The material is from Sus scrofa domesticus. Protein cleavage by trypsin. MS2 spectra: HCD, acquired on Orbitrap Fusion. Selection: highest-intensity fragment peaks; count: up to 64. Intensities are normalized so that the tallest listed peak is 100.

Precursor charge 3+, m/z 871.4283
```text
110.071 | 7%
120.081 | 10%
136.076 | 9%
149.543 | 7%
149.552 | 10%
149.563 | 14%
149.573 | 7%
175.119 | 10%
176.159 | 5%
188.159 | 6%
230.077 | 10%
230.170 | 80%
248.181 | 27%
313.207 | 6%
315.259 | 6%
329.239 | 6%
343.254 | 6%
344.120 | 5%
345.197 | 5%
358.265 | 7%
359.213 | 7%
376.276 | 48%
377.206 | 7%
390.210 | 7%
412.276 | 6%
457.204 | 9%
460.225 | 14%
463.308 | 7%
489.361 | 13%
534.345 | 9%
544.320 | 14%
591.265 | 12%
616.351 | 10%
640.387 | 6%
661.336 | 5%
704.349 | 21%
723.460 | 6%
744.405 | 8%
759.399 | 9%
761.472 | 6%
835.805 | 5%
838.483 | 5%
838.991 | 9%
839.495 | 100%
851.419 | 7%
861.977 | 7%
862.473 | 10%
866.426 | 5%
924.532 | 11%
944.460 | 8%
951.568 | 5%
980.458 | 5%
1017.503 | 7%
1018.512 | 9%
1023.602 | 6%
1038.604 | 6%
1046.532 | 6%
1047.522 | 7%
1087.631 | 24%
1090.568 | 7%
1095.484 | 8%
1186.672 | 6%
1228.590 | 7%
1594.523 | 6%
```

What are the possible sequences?
* [+229.1629]-DDMIFEDC[+57.0215]GNVPSELK[+229.1629]ER, 99%

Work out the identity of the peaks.
230.170 is whole tag; 1087.631 is y7; 704.349 is b4; 544.320 is y7^2; 460.225 is b2; 591.265 is b3; 175.119 is y1; 120.081 is imm(F); 759.399 is y11^2; 1095.484 is b7; 851.419 is b5; 345.197 is b1; 980.458 is b6
Further peaks fit a co-eluting peptide: [+229.1629]-ESNTAGIDIFSK[+229.1629]/2 at m/z 870.48, with 376.276 is y1; 463.308 is y2; 661.336 is b4; 723.460 is y4; 838.483 is y5; 951.568 is y6; 1017.503 is b8